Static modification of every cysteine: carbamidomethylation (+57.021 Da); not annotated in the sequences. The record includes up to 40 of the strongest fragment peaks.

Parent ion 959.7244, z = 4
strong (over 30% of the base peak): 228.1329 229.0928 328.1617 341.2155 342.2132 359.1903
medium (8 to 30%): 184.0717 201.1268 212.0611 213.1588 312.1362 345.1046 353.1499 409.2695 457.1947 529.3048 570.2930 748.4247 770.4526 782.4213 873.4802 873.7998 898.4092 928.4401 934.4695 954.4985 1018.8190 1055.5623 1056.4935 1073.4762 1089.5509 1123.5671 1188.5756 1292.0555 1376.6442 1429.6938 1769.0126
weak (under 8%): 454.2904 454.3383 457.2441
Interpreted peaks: y_3 359.1903; y_5 529.3048; y_11 1188.5756; y_13 1376.6442; y_28+++ 1018.8190; y_29+++ 1056.4935; y_30+++ 1089.5509; b_2 229.0928; b_3 328.1617; b_5 570.2930; y_4-NH3++ 228.1329; y_8-NH3 898.4092; IV internal 213.1588
Plausible peptides:
1. NNVEIVLPVDFVTADKFDKDAETSTATQEEGIPDK (prob. 0.90)
Molecular formula: C167H263N41O62
Calculated mass: 3834.8687 Da
Precursor error: -0.1 ppm
Bond coverage: 9 of 34
Neutral mass: 3834.868 Da

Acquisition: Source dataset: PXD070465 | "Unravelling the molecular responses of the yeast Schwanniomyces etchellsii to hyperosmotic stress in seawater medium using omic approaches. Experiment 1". The sample: organism: Schwanniomyces etchellsii; strain: CECT 11406; material: yeast cells. Peptides were produced with trypsin as the protease. The peptides were measured on TripleTOF 6600+.